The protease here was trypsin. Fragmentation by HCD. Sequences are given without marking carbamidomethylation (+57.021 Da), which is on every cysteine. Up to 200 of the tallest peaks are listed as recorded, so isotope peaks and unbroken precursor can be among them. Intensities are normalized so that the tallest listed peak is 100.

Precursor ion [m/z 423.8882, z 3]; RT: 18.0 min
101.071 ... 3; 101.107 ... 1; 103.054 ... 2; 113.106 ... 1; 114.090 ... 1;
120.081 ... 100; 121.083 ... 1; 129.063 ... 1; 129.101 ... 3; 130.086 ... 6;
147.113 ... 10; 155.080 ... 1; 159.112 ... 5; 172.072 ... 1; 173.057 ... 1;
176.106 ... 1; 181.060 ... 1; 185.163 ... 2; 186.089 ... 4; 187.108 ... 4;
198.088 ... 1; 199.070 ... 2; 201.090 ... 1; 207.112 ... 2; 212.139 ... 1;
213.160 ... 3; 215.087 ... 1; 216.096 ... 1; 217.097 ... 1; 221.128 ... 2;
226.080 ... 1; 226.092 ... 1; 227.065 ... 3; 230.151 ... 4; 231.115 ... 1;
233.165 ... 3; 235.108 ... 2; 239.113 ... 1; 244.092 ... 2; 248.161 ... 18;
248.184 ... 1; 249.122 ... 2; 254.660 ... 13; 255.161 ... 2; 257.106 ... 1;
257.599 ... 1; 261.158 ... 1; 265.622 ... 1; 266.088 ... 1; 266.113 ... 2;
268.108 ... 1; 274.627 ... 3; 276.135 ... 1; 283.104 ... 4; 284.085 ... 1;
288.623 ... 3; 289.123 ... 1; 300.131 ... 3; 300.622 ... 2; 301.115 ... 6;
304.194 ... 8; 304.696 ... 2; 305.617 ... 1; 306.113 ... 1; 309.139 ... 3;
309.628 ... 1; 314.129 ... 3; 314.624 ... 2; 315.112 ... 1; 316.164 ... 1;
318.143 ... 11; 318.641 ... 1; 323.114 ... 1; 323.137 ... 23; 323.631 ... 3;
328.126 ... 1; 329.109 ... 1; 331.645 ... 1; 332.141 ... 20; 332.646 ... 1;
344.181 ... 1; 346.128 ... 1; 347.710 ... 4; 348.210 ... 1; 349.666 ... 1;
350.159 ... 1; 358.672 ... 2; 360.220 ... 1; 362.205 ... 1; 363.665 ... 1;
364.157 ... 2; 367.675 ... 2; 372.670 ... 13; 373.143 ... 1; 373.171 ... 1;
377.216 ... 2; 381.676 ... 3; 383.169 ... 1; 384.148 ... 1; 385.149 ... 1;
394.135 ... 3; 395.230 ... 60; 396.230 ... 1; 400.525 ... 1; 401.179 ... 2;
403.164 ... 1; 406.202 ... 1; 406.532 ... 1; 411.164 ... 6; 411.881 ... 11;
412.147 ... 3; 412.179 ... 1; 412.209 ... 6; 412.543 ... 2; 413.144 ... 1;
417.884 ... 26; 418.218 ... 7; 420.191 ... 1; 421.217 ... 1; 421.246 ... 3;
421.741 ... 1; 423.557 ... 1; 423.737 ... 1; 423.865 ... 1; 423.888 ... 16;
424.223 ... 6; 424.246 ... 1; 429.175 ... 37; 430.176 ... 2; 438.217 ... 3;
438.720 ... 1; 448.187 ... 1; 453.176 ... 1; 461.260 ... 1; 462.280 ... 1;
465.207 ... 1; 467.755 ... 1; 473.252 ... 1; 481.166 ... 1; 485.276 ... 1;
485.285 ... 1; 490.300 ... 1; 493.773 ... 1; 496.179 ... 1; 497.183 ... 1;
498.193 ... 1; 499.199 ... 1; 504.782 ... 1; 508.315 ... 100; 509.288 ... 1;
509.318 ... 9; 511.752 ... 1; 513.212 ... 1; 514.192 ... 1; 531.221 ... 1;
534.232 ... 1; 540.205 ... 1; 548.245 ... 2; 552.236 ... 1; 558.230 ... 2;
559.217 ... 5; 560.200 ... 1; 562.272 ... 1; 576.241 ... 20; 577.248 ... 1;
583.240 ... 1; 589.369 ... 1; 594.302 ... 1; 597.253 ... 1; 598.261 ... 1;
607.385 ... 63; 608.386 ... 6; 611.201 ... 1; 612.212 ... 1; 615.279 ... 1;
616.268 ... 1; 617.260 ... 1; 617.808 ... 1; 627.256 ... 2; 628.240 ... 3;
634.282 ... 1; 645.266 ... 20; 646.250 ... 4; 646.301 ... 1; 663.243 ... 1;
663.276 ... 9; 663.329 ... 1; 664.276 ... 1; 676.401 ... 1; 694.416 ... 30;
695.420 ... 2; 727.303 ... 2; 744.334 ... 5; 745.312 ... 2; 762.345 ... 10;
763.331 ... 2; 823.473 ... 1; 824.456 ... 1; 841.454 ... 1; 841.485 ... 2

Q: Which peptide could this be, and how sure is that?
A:
1) QDGQFSVLFTK (prob. 99%)

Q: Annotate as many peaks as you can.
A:
y1	147.113
y2	248.161
y3	395.230
y4	508.315
y4^2	254.660
y5	607.385
y5^2	304.194
y6	694.416
y6^2	347.710
y7	841.485
y7^2	421.246
y8^2	485.276
b2	244.092
b3	301.115
b4	429.175
b5	576.241
b6	663.276
b7	762.345
y1-H2O	129.101
y1-NH3	130.086
y2-H2O	230.151
y3-H2O	377.216
y4-H2O	490.300
y5-H2O	589.369
y6-H2O	676.401
y7-H2O	823.473
y7-NH3	824.456
y9-H2O^2	504.782
b2-H2O	226.080
b2-NH3	227.065
b3-H2O	283.104
b3-NH3	284.085
b4-H2O	411.164
b4-NH3	412.147
b5-H2O	558.230
b5-NH3	559.217
b6-H2O	645.266
b6-NH3	646.250
b7-H2O	744.334
b7-NH3	745.312
a1	101.071
a2	216.096
a4	401.179
a5	548.245
parent-H2O^3	417.884
parent^3	423.888
internal-SV-CO	159.112
internal-DG	173.057
internal-VL-CO	185.163
internal-GQ	186.089
internal-SV	187.108
internal-FS-CO	207.112
internal-VL	213.160
internal-FS-H2O	217.097
internal-FT-CO	221.128
internal-FT-H2O	231.115
internal-FS	235.108
internal-FT	249.122
internal-QF	276.135
internal-GQFS	420.191
internal-DGQF	448.187
imm K	101.107
imm F	120.081
imm F+i	121.083
y4^2+i	255.161
y5^2+i	304.696
y6^2+i	348.210
y3+i	396.230
parent-H2O^3+i	418.218
parent^3+i	424.223
b4+i	430.176
y4+i	509.318
b5+i	577.248
y5+i	608.386
b6+i	664.276
y6+i	695.420

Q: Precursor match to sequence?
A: A theoretical m/z of 423.8873 puts the error at +2.1 ppm.

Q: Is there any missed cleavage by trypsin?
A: It has none.